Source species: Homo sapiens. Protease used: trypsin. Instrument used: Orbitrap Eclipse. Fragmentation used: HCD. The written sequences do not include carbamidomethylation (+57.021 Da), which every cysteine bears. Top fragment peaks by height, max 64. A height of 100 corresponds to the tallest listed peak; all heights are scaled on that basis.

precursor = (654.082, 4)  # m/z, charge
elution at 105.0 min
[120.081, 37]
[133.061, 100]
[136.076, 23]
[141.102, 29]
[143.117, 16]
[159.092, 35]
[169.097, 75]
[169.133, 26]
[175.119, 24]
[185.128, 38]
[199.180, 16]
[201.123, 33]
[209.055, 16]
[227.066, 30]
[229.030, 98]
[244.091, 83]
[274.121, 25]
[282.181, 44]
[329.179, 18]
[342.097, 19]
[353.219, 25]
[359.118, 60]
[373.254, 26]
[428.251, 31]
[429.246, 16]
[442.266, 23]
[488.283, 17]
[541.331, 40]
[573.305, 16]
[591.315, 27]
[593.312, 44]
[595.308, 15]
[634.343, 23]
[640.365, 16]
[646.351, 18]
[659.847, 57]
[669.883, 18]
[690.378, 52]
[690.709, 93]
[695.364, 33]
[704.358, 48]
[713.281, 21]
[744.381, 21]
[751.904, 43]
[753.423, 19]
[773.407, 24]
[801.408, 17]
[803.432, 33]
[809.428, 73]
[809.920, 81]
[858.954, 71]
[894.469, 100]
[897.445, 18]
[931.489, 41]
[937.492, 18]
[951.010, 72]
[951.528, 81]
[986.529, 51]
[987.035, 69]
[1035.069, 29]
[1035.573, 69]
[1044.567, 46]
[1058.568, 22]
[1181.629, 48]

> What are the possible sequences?
1. DQDWPALAVDLAHHLQVSEDVVR (0.99)

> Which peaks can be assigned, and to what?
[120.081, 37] n/a
[133.061, 100] n/a
[136.076, 23] n/a
[141.102, 29] int PA-28
[143.117, 16] n/a
[159.092, 35] immonium W
[169.097, 75] int PA
[169.133, 26] n/a
[175.119, 24] y1
[185.128, 38] int AL
[199.180, 16] n/a
[201.123, 33] n/a
[209.055, 16] n/a
[227.066, 30] b2-17
[229.030, 98] n/a
[244.091, 83] b2
[274.121, 25] n/a
[282.181, 44] int PAL
[329.179, 18] n/a
[342.097, 19] b3-17
[353.219, 25] int PALA
[359.118, 60] b3
[373.254, 26] y3
[428.251, 31] int LQVS
[429.246, 16] n/a
[442.266, 23] n/a
[488.283, 17] y4
[541.331, 40] n/a
[573.305, 16] n/a
[591.315, 27] y10(2+)
[593.312, 44] y21(4+)
[595.308, 15] n/a
[634.343, 23] y17(3+)
[640.365, 16] n/a
[646.351, 18] n/a
[659.847, 57] y11(2+)
[669.883, 18] n/a
[690.378, 52] y19(3+)
[690.709, 93] y19(3+) 13C
[695.364, 33] y12(2+)
[704.358, 48] y6
[713.281, 21] b6
[744.381, 21] n/a
[751.904, 43] y13(2+)
[753.423, 19] n/a
[773.407, 24] n/a
[801.408, 17] n/a
[803.432, 33] y7
[809.428, 73] y14(2+)
[809.920, 81] n/a
[858.954, 71] y15(2+)
[894.469, 100] y16(2+)
[897.445, 18] b16-17(2+)
[931.489, 41] y8
[937.492, 18] n/a
[951.010, 72] y17(2+)
[951.528, 81] n/a
[986.529, 51] y18(2+)
[987.035, 69] y18(2+) 13C
[1035.069, 29] y19(2+)
[1035.573, 69] y19(2+) 13C
[1044.567, 46] y9
[1058.568, 22] n/a
[1181.629, 48] y10